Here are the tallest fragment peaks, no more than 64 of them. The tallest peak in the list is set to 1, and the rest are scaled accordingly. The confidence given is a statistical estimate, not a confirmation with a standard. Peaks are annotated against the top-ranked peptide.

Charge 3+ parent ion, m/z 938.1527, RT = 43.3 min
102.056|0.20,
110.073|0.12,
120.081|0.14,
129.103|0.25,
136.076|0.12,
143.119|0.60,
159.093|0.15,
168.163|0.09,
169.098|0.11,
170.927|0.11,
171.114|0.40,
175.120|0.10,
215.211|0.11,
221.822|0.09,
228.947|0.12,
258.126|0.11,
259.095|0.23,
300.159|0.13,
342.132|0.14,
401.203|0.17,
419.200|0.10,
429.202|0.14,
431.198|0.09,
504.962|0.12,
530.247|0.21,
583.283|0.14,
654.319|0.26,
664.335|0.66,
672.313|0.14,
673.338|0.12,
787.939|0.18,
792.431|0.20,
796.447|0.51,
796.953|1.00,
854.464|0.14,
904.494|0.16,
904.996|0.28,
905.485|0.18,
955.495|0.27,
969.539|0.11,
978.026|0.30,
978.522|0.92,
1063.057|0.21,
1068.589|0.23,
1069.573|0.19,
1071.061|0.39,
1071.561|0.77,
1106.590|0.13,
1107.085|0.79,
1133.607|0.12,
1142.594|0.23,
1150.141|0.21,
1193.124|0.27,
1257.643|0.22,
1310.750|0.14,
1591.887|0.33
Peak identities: 102.056 E immonium, 120.081 F immonium, 136.076 Y immonium, 143.119 a2, 159.093 W immonium, 169.098 int(PA), 171.114 b2, 258.126 int(AW), 259.095 int(EE), 300.159 b3, 401.203 a4, 429.202 b4, 530.247 b5, 583.283 b6-H2O, 654.319 b7-H2O, 664.335 y6, 672.313 b7, 787.939 y14-NH3^2+, 792.431 y7, 796.447 y14^2+, 904.494 y16^2+, 904.996 y16^2+ iso1, 955.495 y8, 978.026 y17^2+, 1068.589 y9, 1071.061 y18^2+, 1071.561 y18^2+ iso1, 1106.590 y19^2+, 1133.607 y20-NH3^2+, 1591.887 y14
ID: GLEETAAWFTDPANLKLYKPASYNL (prob. 99%)
Modified residues: none
Molecular formula: C131H194N30O39
Calculated monoisotopic mass: 2811.4119 Da
Protein: NAD dependent epimerase/dehydratase, LLPSF_EDH_00030 family (DEACI_2051, A0A8S0Y0I8)
Protein positions: 359-383
Organism: Acididesulfobacillus acetoxydans
Residues whose order the peaks leave open: G1-L2, T10-D11, P12-K16, P20-L25

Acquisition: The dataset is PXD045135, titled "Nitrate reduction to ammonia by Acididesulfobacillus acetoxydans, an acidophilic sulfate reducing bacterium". The specimen is from Acididesulfobacillus acetoxydans. Experimental condition: strain: DSM 29876; material: cells; medium: anoxic basal medium with glycerol and yeast extract; time: mid-exponential phase; treatment: sulfate as electron acceptor (20 mM sulfate). Cleaved with trypsin. Fragmentation was carried out by HCD, with Orbitrap Exploris 480 as the instrument.